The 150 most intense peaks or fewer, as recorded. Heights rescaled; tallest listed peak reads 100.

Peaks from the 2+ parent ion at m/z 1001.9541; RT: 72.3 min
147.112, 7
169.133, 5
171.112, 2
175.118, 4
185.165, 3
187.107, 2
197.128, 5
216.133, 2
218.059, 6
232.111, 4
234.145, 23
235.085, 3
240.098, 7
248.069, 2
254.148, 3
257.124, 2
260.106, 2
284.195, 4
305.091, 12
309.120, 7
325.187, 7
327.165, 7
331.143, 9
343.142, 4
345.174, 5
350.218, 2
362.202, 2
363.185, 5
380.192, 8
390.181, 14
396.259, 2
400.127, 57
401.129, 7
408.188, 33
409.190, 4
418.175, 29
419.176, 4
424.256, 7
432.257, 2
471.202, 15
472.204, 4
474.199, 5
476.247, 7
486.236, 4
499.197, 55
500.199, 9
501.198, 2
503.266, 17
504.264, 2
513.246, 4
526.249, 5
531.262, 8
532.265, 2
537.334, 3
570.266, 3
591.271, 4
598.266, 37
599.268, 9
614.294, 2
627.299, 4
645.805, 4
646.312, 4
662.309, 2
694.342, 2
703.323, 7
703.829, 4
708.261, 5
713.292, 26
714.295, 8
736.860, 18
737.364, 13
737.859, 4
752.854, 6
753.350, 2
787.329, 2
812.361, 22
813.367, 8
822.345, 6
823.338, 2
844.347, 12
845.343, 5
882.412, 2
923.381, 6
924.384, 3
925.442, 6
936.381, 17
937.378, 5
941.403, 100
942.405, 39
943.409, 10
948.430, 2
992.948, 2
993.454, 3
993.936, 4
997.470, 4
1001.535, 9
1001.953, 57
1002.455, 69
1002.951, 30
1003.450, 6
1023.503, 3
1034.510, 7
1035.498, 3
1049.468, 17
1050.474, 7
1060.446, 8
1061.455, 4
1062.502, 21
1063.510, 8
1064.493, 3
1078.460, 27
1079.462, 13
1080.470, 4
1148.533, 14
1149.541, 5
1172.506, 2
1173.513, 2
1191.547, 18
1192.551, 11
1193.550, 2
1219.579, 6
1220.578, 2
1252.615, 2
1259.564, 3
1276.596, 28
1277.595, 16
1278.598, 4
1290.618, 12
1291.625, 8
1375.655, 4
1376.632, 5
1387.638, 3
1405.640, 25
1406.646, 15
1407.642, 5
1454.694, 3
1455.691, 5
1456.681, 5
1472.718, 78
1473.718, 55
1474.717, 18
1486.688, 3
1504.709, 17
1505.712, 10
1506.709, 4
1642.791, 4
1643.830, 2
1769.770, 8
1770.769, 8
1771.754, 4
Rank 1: (-17.03)-QQC(+57.02)VVDVLHPGC(+57.02)TYESK (99%)
Modified residues: cyclisation to pyroglutamate on the N-terminus, carbamidomethylation on C3 and carbamidomethylation on C12
Elemental formula: C85H131N23O29S2
Monoisotopic mass: 2001.8924 Da
Intensity explained: 60%
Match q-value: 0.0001
Protein match: Ribosomal protein S24 (GL50803_0010367, A8B593)
Position in protein: 20-36
Neutral mass: 2001.894 Da
Fragment ions: 941.403 is y8, 1002.455 is precursor++ M+1, 400.127 is b3, 1001.953 is precursor++, 499.197 is b4, 942.405 is y8 M+1, 598.266 is b5, 1002.951 is precursor++ M+2, 1078.460 is y9, 713.292 is b6, 1405.640 is y12, 234.145 is y2, 812.361 is b7, 1062.502 is b9, 1191.547 is y10, 1504.709 is y13, 1406.646 is y12 M+1, 471.202 is y8++, 1079.462 is y9 M+1, 844.347 is y7, 1290.618 is y11, 1192.551 is y10 M+1, 1505.712 is y13 M+1, 943.409 is y8 M+2, 500.199 is b4 M+1, 599.268 is b5 M+1, 1063.510 is b9 M+1, 714.295 is b6 M+1, 1769.770 is b15, 1060.446 is y9-H2O, 813.367 is b7 M+1, 1291.625 is y11 M+1, 1770.769 is b15 M+1, 1034.510 is a9, 147.112 is y1, 240.098 is b2, 401.129 is b3 M+1, 703.323 is y12++, 1003.450 is precursor++ M+3, 218.059 is internal GC(+57.02), 752.854 is y13++, 925.442 is b8, 845.343 is y7 M+1, 363.185 is y3, 1407.642 is y12 M+2, 474.199 is internal C(+57.02)VVD, 708.261 is internal PGC(+57.02)TYE, 345.174 is y3-H2O, 526.249 is y4, 627.299 is y5, 646.312 is y11++ M+1, 1061.455 is y9-H2O M+1, 645.805 is y11++, 232.111 is internal C(+57.02)V-CO, 703.829 is y12++ M+1, 1080.470 is y9 M+2, 1506.709 is y13 M+2, 570.266 is a5, 1486.688 is y13-H2O, 993.454 is precursor-H2O++ M+1, 1387.638 is y12-H2O, 260.106 is internal C(+57.02)V, 350.218 is internal VLH, 882.412 is y15++, 753.350 is y13++ M+1, 216.133 is y2-H2O, 501.198 is b4 M+2, 1193.550 is y10 M+2, 992.948 is precursor-H2O++, 787.329 is y6

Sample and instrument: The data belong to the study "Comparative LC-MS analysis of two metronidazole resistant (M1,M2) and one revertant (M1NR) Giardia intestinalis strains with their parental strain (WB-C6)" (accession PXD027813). The sample is from Giardia lamblia ATCC 50803. Proteolytic enzyme: trypsin. Instrument: Q Exactive Plus, HCD.